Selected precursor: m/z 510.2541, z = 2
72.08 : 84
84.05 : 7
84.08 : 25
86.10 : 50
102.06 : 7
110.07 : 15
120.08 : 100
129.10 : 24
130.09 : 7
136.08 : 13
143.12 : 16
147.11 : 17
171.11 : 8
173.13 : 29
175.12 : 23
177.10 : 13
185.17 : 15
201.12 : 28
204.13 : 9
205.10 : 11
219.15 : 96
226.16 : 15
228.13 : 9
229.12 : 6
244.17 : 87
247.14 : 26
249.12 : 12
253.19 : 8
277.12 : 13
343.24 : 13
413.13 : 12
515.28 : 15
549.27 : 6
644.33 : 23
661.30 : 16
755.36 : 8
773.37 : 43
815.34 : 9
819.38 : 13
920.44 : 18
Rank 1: VFEEGDVPK
Match confidence: very strong
Modified residues: none | Error: -3.4 ppm | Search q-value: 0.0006 | Measured neutral mass: 1018.494 Da | Cleavage: one end was not made by the enzyme | Residues the ladder does not order: G5-D6
Marked peaks:
72.08 : 84 imm. V
84.05 : 7 imm. E-18
84.08 : 25 imm. K-17
86.10 : 50 ?
102.06 : 7 imm. E
110.07 : 15 ?
120.08 : 100 imm. F
129.10 : 24 y1-18
130.09 : 7 y1-17
136.08 : 13 ?
143.12 : 16 ?
147.11 : 17 y1
171.11 : 8 ?
173.13 : 29 ?
175.12 : 23 ?
177.10 : 13 ?
185.17 : 15 ?
201.12 : 28 ?
204.13 : 9 ?
205.10 : 11 ?
219.15 : 96 a2
226.16 : 15 y2-18
228.13 : 9 ?
229.12 : 6 ?
244.17 : 87 y2
247.14 : 26 b2
249.12 : 12 internal FE-28
253.19 : 8 ?
277.12 : 13 internal FE
343.24 : 13 y3
413.13 : 12 ?
515.28 : 15 y5
549.27 : 6 ?
644.33 : 23 y6
661.30 : 16 ?
755.36 : 8 y7-18
773.37 : 43 y7
815.34 : 9 ?
819.38 : 13 ?
920.44 : 18 y8

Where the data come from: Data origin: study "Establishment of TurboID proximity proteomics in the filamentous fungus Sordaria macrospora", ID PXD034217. Organism(s): Sordaria macrospora. The sample: material: mycelium; medium: Sordaria Westergaard's medium with 50 nM biotin and 40 mg/L arginine; time: 4 days growth; treatment: biotin boost 10 µM, 30 min; extract: biotin affinity purification (Strep-Tactin). Protein digestion was performed with trypsin. Source instrument: Q Exactive HF. Processing: isotope clusters collapsed and converted to charge 1; other peaks left as measured.